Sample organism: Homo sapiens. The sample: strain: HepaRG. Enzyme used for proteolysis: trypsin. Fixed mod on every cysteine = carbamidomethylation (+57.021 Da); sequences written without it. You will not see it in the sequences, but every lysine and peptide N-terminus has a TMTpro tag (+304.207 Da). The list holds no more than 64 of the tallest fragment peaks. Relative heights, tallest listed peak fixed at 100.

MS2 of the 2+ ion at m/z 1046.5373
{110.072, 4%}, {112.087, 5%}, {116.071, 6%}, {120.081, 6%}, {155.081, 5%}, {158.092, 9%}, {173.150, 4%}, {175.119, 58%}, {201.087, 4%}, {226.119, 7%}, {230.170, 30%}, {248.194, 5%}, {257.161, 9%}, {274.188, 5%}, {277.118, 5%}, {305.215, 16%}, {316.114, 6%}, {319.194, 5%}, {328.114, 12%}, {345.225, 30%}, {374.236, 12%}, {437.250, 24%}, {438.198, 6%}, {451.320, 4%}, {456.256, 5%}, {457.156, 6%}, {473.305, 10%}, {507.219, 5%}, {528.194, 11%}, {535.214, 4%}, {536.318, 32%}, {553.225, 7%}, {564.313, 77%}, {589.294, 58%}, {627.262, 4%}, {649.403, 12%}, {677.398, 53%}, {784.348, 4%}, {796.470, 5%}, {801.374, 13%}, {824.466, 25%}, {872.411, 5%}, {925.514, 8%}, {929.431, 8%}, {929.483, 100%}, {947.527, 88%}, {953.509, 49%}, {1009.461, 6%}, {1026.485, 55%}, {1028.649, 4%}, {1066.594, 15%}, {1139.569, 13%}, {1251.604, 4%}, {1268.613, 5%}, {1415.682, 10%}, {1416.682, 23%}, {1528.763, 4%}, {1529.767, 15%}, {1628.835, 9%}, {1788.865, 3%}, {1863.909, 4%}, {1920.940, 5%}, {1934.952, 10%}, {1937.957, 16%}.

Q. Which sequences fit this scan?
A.
1. CVIFEIPGAPDDEAVR [0.99]

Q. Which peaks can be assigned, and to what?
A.
112.087: imm. R-17
120.081: imm. F
155.081: int(PG)
158.092: y1-17
175.119: y1
201.087: int(EA)
226.119: int(PGA)
257.161: y2-17
274.188: y2
277.118: int(FE)
305.215: tag ion
316.114: int(DEA)
328.114: int(PDD)
345.225: y3
437.250: a1
438.198: int(PGAPD)
456.256: y4-18
457.156: int(PDDE)
528.194: int(PDDEA)
536.318: a2
553.225: int(PGAPDD)
564.313: b2
589.294: y5
627.262: int(PDDEAV)
649.403: a3
677.398: b3
784.348: y7-17
796.470: a4
801.374: y7
824.466: b4
872.411: y8
925.514: a5
929.431: y9
953.509: b5
1009.461: y10-17
1026.485: y10
1066.594: b6
1139.569: y11
1268.613: y12
1415.682: y13
1528.763: y14

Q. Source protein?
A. Splicing factor 45 (RBM17, Q96I25), residues 339 to 354.

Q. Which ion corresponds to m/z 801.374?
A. m/z 801.374 represents y7, namely the last 7 residues (PDDEAVR), charge 1+.

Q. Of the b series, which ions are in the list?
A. b2, b3, b4, b5 and b6.